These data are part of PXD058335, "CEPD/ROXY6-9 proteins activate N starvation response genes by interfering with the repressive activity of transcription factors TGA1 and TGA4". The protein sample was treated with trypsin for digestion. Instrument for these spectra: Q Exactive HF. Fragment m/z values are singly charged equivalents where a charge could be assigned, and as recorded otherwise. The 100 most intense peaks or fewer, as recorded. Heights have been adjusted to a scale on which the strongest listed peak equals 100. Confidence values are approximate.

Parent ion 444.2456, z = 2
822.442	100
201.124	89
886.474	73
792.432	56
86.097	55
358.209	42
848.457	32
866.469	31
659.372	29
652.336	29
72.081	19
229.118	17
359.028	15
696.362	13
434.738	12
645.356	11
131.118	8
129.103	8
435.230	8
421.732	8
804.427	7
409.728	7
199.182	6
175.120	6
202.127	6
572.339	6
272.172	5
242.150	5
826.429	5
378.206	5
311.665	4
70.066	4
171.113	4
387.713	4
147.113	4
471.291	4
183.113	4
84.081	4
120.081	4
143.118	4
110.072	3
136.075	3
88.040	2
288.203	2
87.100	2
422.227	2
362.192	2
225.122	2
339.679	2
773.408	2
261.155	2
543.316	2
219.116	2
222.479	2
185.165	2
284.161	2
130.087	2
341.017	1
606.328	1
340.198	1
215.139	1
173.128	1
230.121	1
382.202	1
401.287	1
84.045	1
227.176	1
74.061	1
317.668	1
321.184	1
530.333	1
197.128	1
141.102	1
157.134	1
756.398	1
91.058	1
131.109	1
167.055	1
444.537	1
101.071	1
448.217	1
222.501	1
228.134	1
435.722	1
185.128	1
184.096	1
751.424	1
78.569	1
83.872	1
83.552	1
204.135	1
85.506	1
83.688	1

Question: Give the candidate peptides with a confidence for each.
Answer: DLSTLPGGK (0.99)

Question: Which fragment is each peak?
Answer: 70.07 is immonium P, 74.06 is immonium T, 84.08 is immonium K-NH3, 86.10 is immonium L/I, 87.10 is immonium L/I isotope, 88.04 is a1, 129.10 is y1-H2O, 130.09 is y1-NH3, 147.11 is y1, 201.12 is a2, 202.13 is a2 isotope, 204.14 is y2, 229.12 is b2, 230.12 is b2 isotope, 261.16 is y3, 321.18 is y7-H2O++, 340.20 is y4-H2O, 358.21 is y4, 471.29 is y5, 572.34 is y6, 659.37 is y7

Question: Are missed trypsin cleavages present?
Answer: Zero missed sites.